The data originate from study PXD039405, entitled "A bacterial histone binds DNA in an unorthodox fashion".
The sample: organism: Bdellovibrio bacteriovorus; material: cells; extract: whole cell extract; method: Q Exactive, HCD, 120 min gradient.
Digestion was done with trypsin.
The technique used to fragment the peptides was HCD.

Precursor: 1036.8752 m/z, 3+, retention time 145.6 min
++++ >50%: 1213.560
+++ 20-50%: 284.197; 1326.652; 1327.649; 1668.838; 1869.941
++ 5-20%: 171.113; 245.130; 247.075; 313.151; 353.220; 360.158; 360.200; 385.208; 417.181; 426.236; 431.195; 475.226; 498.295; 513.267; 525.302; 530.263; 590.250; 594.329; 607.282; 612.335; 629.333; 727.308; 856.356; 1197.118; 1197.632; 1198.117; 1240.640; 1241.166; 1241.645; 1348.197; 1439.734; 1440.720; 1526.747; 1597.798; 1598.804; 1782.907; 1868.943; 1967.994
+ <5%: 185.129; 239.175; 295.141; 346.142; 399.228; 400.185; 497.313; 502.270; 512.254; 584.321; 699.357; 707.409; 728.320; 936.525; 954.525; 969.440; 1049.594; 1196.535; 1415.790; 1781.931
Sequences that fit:
  VALMDVSPSQLVSIAASLIPFLEHDDANR (0.99)
Mods: none; Formula: C137H222N36O44S; Calculated monoisotopic mass: 3107.5961 Da; Precursor error: +2.5 ppm; Intensity explained: 77%; Bond coverage: 20 of 28; Protein: DNA-directed RNA polymerase subunit beta (rpoB, Q6MJ09); Position in protein: 673-701; Observed mass: 3107.604 Da; Order not fixed by the main ion series: V1-A2, M4-D5, P8-L11, P20-F21, A27-R29
Fragment ions: b2 171.11; internal AL 185.13; internal LM 245.13; internal MD 247.08; b3 284.20; internal PSQ-H2O 295.14; internal PSQ 313.15; internal MDV 346.14; internal LMD 360.16; y3 360.20; internal SPSQ 400.19; internal PSQL 426.24; internal ALMD 431.20; y4 475.23; a5 502.27; b5-H2O 512.25; internal PSQLV 525.30; b5 530.26; y5 590.25; y10²⁺ 607.28; internal PSQLVS 612.34; b6 629.33; y6 727.31; y7 856.36; y8 969.44; y10-NH3 1196.54; y22²⁺ 1197.12; y10 1213.56; y11 1326.65; y11+i 1327.65; y12 1439.73; y13 1526.75; y14 1597.80; y14+i 1598.80; y15 1668.84; y16 1781.93; y17 1868.94; y17+i 1869.94; y18 1967.99